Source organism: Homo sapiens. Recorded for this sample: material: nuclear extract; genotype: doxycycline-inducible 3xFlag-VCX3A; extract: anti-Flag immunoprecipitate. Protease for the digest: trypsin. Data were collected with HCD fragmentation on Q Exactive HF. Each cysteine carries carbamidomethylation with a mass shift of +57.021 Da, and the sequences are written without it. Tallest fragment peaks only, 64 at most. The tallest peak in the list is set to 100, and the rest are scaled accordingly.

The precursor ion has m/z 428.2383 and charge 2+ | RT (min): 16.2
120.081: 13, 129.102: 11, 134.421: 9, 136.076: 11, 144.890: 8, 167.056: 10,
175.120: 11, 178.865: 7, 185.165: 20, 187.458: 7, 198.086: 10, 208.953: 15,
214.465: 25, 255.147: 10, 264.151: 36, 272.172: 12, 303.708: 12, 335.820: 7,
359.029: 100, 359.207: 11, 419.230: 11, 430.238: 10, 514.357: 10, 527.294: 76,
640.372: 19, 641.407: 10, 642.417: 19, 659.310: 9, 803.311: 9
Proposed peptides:
* QSLPASPR, 0.99
Molecular formula: C36H62N12O12
Theoretical neutral mass: 854.4610 Da
Precursor error: +1.2 ppm
Explained intensity: 36%
Cleavages seen: 5 of 7
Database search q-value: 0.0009
Observed mass: 854.462 Da
Residues whose order the peaks leave open: Q1-L3
Interpreted peaks: 527.294 -> y5, 264.151 -> y5^2, 272.172 -> y2, 175.120 -> y1, 419.230 -> precursor-H2O^2, 359.207 -> y3, 430.238 -> y4, 198.086 -> b2-H2O, 255.147 -> y2-NH3